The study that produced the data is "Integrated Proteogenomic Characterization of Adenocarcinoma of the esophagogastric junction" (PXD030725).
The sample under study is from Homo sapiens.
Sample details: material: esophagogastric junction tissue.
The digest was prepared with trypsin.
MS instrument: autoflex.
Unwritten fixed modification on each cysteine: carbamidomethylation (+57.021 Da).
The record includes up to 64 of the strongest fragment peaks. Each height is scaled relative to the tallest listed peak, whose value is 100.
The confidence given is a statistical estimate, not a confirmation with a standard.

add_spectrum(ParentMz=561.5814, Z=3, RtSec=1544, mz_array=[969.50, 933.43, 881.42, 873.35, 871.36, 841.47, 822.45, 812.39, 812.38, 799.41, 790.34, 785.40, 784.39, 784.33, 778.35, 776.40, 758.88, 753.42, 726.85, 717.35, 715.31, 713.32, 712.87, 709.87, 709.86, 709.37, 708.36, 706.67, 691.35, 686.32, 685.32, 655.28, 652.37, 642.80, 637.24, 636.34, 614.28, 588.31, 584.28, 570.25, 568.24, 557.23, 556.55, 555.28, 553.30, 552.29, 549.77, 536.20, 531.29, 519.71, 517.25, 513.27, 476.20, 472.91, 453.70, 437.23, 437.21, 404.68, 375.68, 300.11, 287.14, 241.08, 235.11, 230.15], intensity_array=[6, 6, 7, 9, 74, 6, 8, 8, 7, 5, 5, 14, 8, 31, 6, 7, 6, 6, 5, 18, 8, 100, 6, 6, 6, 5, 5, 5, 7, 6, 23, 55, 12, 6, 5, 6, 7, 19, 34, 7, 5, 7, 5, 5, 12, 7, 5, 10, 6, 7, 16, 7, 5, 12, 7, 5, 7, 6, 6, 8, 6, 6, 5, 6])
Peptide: RPSDQEVSESMDFR (very strong, 99%)
Modifications: none | Explained intensity: 48% | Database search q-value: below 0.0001 | Protein: Proto-oncogene c-Rel (REL, Q04864) | Location: 265-278 | Organism: Homo sapiens
Assigned peaks: y3 at 437.21, y5 at 655.28, y6 at 784.33, y7 at 871.36, y10++ at 614.28, b5 at 584.28, b6 at 713.32, b7 at 812.39, b8-H2O at 881.42, a6 at 685.32, a7 at 784.39